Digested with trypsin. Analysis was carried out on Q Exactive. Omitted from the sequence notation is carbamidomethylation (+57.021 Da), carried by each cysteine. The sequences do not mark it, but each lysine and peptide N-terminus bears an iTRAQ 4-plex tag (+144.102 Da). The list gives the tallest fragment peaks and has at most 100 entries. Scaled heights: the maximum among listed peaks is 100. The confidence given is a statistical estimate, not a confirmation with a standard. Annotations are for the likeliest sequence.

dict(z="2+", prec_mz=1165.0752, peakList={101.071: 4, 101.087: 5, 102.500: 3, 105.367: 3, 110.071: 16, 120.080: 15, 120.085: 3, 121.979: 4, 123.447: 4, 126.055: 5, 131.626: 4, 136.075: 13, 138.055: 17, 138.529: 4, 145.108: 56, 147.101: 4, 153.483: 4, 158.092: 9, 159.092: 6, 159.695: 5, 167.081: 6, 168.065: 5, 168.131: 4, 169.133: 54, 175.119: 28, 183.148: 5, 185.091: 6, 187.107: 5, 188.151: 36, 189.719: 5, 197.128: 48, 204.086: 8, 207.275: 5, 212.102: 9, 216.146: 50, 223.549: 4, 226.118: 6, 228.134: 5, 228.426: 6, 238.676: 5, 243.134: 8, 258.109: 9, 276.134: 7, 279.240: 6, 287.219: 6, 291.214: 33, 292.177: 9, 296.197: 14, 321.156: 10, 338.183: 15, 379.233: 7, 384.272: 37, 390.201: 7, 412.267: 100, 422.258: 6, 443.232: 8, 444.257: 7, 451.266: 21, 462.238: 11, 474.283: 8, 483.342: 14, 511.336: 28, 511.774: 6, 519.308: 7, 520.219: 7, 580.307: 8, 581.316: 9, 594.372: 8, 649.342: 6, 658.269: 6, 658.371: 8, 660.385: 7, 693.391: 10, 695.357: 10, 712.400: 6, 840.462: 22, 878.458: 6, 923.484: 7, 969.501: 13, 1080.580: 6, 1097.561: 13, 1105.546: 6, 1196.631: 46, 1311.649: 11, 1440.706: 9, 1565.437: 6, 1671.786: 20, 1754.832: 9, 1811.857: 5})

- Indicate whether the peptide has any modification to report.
  Yes - oxidation on M5.

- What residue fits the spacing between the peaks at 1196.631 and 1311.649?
  The interval measures 115.018 and matches aspartate (D), residue mass 115.027.

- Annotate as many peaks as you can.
  175.119 [y1 +R] | 338.183 [y2 +Y] | 451.266 [y3 +I] | 580.307 [y4 +E] | 693.391 [y5 +L] | 840.462 [y6 +F] | 969.501 [y7 +E] | 1097.561 [y8 +Q] | 1196.631 [y9 +V] | 1311.649 [y10 +D] | 1440.706 [y11 +E] | 1671.786 [y14 +GSS] | 216.146 [b1 +A] | 412.267 [b3 +PV] | 511.336 [b4 +V] | 658.371 [b5 +M(ox)] | 158.092 [y1-NH3] | 321.156 [y2-NH3] | 1754.832 [y15-CH4SO] | 594.372 [b5-CH4SO] | 188.151 [a1] | 384.272 [a3] | 483.342 [a4] | 169.133 [internal PV-CO] | 197.128 [internal PV] | 228.134 [internal VQ] | 243.134 [internal LE] | 258.109 [internal QE] | 296.197 [internal PVV] | 390.201 [internal EFL] | 443.232 [internal PVVM(ox)] | 101.071 [Q immonium] | 120.080 [F immonium] | 136.075 [Y immonium] | 145.108 [intact tag]

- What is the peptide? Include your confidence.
  1. APVVM(ox)GSSEDVQEFLEIYR (confidence 99%)